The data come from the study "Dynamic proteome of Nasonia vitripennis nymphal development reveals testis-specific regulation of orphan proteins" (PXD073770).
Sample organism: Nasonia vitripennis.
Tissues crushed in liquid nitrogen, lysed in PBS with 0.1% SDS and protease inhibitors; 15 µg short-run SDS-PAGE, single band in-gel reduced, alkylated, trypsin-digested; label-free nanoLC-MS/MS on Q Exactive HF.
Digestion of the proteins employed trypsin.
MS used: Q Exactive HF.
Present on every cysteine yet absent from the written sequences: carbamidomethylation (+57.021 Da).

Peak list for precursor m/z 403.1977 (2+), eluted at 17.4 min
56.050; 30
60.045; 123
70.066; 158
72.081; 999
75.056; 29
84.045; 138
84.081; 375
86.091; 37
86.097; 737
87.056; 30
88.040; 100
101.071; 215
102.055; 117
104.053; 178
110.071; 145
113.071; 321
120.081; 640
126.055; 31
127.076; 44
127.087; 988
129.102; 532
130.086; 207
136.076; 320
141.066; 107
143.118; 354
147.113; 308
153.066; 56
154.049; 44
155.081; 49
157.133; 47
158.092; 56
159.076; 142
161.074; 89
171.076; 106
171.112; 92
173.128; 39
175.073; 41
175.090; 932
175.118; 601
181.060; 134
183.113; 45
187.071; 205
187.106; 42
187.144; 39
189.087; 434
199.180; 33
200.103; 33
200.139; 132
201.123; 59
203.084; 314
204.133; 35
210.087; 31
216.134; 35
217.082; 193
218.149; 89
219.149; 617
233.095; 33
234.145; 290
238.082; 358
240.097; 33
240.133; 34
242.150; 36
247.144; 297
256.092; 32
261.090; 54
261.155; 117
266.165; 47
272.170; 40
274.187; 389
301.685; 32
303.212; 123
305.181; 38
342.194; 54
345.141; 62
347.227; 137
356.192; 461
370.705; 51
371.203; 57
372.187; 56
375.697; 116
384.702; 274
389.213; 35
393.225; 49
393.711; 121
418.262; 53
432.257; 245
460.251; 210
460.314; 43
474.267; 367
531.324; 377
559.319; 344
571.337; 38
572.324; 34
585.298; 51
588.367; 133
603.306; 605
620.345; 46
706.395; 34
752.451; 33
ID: AMEAEVR
Confidence in the match: likely
What each peak is: 72.081 = immonium V | 84.045 = immonium E-H2O | 102.055 = immonium E | 104.053 = immonium M | 158.092 = y1-NH3 | 175.090 = a2 | 175.118 = y1 | 203.084 = b2 | 274.187 = y2 | 474.267 = y4 | 585.298 = y5-H2O | 603.306 = y5